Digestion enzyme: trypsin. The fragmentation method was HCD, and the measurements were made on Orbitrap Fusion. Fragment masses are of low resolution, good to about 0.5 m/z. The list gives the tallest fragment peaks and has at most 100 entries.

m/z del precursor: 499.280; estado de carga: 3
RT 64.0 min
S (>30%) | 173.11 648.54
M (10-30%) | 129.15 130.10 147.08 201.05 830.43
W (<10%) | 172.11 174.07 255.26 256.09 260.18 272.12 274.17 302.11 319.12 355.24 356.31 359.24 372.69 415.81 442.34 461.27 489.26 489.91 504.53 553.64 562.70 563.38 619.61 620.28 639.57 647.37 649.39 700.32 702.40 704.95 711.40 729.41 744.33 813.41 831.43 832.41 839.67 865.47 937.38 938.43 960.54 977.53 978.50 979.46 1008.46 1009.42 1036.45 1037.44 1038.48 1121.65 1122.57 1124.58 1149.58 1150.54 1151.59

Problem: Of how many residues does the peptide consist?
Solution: It contains 13 residues.

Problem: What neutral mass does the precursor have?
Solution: Taking the proton mass 1.00728 off the m/z and then multiplying by 3 gives 1494.818 Da.

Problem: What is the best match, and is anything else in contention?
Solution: SLGNFFTVRDVLK (firm, 99%)

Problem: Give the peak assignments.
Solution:
m/z 129.15: y1-H2O
m/z 147.08: y1
m/z 173.11: a2
m/z 201.05: b2
m/z 260.18: y2
m/z 359.24: y3
m/z 415.81: y7^2+
m/z 489.26: y8^2+
m/z 562.70: y9^2+
m/z 648.54: y11^2+
m/z 704.95: y12^2+
m/z 711.40: y6-H2O
m/z 729.41: y6
m/z 813.41: y7-NH3
m/z 830.43: y7
m/z 977.53: y8
m/z 978.50: y8 isotope
m/z 1124.58: y9